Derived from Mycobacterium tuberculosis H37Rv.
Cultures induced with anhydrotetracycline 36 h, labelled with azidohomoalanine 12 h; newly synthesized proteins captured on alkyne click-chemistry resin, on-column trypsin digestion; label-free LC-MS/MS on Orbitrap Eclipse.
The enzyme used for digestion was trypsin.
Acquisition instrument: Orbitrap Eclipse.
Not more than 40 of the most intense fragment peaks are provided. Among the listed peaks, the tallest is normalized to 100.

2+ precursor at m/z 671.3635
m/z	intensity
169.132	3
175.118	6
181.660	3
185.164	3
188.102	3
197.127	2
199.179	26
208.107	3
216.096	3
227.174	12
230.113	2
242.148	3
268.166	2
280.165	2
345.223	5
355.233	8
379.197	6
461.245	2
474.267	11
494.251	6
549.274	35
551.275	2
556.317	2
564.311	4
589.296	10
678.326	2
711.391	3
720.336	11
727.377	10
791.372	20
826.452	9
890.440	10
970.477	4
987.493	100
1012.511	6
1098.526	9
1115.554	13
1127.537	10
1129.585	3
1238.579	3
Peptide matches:
1. LIQPVAMDEGLR, probability 0.99
PTMs: none | Molecular formula: C58H100N16O18S | Calculated mass: 1340.7122 Da | Error: +0.2 ppm | Intensity explained: 78% | Bonds covered: 9 of 11 | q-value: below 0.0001 | Source protein: Elongation factor Tu (tuf, P9WNN1) | Measured neutral mass: 1340.712 Da | Stretches of unproven order: G10-L11
Fragment assignments: 169.132: int PV-CO, 175.118: y1+, 197.127: int PV, 199.179: a2+, 227.174: b2+, 242.148: int IQ, 268.166: int PVA, 345.223: y3+, 355.233: b3+, 474.267: y4+, 494.251: y9++, 549.274: y10-H2O++, 589.296: y5+, 720.336: y6+, 791.372: y7+, 890.440: y8+, 987.493: y9+, 1098.526: y10-NH3+, 1115.554: y10+
Probably mixed in: NTDGEVYFELR [z=2] - 216.096: b2+, 564.311: y4+, 727.377: y5+, 826.452: y6+, 1012.511: y8+, 1127.537: y9+